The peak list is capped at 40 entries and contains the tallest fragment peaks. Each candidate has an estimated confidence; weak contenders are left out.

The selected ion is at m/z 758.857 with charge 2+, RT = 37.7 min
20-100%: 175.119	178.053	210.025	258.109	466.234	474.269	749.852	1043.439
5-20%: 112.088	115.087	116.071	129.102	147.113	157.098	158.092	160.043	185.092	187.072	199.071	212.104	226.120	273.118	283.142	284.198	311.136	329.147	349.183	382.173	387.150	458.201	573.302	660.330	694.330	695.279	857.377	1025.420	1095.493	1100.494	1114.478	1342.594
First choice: EGAAAADRDADAIDR (almost certain, 99%)
Modifications: none
Formula: C59H97N21O26
Calculated monoisotopic mass: 1515.6914 Da
Bonds covered: 9 of 14
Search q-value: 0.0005
From protein: F420-dependent glucose-6-phosphate dehydrogenase (fgd, A0QQJ4)
Residues: 213-227
Taxon: Mycolicibacterium smegmatis
Residues the ladder does not order: A5-D7, R8-D9, A10-D11, I13-D14
Annotation: y1 175.12; y4 474.27; y6 660.33; y8++ 466.23; y14++ 694.33; b2 187.07; b3 258.11; b4 329.15; b9 857.38; b11 1043.44; b12 1114.48; b14 1342.59; y1-NH3 158.09; y2-NH3 273.12; y10-NH3 1100.49; b4-H2O 311.14; b5-H2O 382.17; precursor-H2O++ 749.85; internal ADRD 458.20; imm R-NH3 112.09

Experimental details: The specimen is from Mycolicibacterium smegmatis MC2 155. Conditions of this sample: strain: MC2155; treatment: anti-FLAG co-immunoprecipitation. For digestion, trypsin was used. The instrument used was Q Exactive.